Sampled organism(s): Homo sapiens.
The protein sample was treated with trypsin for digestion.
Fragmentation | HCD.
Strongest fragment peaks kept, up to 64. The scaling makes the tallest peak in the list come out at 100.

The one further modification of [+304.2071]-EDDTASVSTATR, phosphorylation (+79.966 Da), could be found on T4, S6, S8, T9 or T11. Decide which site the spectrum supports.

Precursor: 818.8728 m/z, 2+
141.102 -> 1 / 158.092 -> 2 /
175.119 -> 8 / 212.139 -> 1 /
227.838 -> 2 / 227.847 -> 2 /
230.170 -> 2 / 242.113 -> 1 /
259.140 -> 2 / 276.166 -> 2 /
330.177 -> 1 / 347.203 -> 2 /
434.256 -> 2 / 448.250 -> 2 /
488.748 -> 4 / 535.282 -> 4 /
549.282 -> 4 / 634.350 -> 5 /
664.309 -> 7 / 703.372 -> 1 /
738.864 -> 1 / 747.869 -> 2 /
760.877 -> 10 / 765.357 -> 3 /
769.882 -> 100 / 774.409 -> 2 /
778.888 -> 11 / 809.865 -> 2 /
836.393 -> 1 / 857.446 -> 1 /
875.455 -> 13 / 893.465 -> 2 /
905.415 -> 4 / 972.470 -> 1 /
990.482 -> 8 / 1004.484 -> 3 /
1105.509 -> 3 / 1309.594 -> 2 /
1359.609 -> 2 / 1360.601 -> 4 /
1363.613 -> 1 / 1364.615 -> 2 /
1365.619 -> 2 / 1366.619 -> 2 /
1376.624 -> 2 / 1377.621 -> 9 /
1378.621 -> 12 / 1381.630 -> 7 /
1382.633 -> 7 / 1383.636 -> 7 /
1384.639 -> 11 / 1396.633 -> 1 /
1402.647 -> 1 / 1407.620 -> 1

The modification is placed on S6, which gives [+304.2071]-EDDTAS[+79.9663]VSTATR. The observation of b4+ at 765.357 and b5+ at 836.393 is consistent with S6 and inconsistent with T4. The assignment to S6 agrees with y5+ at 535.282 and y6+ at 634.350, while the assignment to S8 does not. ion(s): y4+ at 448.250, y5+ at 535.282 and y6+ at 634.350 | fits: S6 | does not fit: T9.

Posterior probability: 99%
Interpreted peaks: 769.882 [prec-H3PO4++]; 875.455 [y9-H3PO4+]; 990.482 [y10-H3PO4+]; 175.119 [y1+]; 664.309 [b3+]; 634.350 [y6+]; 905.415 [b6-H3PO4+]; 535.282 [y5+]; 549.282 [b2+]; 1105.509 [y11-H3PO4+]; 765.357 [b4+]; 1004.484 [b7-H3PO4+]; 434.256 [b1+]; 259.140 [y2-NH3+]; 276.166 [y2+]; 158.092 [y1-NH3+]; 774.409 [y8-H3PO4+]; 448.250 [y4+]; 347.203 [y3+]; 809.865 [prec-H2O++]; 836.393 [b5+]; 703.372 [y7-H3PO4+]; 330.177 [y3-NH3+]